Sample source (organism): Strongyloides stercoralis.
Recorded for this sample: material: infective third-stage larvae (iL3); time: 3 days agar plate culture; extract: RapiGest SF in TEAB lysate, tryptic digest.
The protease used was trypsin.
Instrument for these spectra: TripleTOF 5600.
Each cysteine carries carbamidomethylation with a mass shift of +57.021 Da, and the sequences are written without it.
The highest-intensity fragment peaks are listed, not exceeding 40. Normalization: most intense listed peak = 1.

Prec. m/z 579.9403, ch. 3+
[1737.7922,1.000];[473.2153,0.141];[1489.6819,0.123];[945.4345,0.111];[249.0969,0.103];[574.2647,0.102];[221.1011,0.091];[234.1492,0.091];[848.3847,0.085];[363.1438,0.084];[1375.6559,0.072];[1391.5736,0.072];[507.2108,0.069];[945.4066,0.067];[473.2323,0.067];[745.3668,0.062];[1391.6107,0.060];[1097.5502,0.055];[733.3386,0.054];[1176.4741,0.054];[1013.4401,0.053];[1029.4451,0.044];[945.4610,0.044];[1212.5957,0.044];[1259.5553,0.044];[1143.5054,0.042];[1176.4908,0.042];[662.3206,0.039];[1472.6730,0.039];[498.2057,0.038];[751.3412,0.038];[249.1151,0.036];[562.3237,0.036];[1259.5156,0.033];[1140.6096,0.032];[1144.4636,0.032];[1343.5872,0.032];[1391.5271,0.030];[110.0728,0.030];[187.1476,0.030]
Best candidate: [Gln->pyro-Glu]-QHNYDRDTYTNISK
Estimated probability: 99%
Mods: cyclisation to pyroglutamate on the N-terminus | Elemental formula: C74H108N22O27 | Calculated monoisotopic mass: 1736.7754 Da | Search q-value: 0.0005 | Precursor neutral mass: 1736.799 Da
Fragment annotation: {"Imm-H": 110.0728, "a2+": 221.1011, "y2+": 234.1492, "b2+": 249.0969, "b3+": 363.1438, "b8-H2O++": 498.2057, "b8++": 507.2108, "y5+": 562.3237, "prec-NH3+++": 574.2647, "b9+": 1176.4741, "y10+": 1212.5957, "b10-H2O+": 1259.5156, "y11+": 1375.6559, "b11+": 1391.5736, "y12-NH3+": 1472.6730, "prec+": 1737.7922}